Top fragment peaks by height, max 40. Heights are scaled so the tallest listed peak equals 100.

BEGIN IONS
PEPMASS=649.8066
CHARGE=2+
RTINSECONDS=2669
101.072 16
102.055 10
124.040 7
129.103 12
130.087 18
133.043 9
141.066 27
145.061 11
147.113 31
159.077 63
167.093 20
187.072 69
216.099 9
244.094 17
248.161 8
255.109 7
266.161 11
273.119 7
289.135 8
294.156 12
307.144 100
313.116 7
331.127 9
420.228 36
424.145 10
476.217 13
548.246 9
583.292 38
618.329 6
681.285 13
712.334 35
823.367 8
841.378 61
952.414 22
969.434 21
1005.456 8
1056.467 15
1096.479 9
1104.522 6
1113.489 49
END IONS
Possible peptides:
1. H(cam)VEEEPC(cam)ITK (fair, 75%)
2. (cam)-HVEEEPC(cam)ITK (speculative, 10%)
Protein's organism: Gallus gallus
Observed mass: 1297.599 Da
Matched peaks (best match): 102.055 (E immonium), 129.103 (y1-H2O), 130.087 (y1-NH3), 133.043 (C(cam) immonium), 147.113 (y1), 167.093 (a1), 248.161 (y2), 266.161 (a2), 294.156 (b2), 618.329 (y5), 681.285 (b5), 1005.456 (y8), 1104.522 (y9)

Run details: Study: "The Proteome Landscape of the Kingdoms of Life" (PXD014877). Sample details: organism: Gallus gallus; fraction: high-pH fraction 7. Digestion enzyme: trypsin. Note that the data were acquired on Q Exactive with HCD fragmentation.